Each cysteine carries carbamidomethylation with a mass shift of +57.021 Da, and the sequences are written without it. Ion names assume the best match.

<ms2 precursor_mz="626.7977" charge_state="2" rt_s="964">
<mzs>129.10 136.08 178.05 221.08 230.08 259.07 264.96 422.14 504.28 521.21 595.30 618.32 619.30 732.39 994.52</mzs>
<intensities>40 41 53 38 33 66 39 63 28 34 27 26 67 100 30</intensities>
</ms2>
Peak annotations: {"y6": 732.39, "y5": 619.30, "b2": 259.07, "b3": 422.14, "immonium Y": 136.08, "y1-H2O": 129.10, "b4": 521.21, "internal-DN": 230.08, "y8": 994.52, "y4": 504.28}
Assignment: (pyro)-QM(ox)YVIDNDKK (confidence 0.99)
PTMs: cyclisation to pyroglutamate on the N-terminus and oxidation on M2 | Elemental formula: C54H85N13O19S | Precursor error: +0.2 ppm | Matched intensity: 73% | Backbone bonds with an ion: 5 of 9 | Observed mass: 1251.581 Da

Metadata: Recorded for this sample: material: biological traces on historical clothing; extract: SDS-PAGE single band, trypsin digest. For digestion, trypsin was used. Tandem mass spectra were obtained on Orbitrap Astral.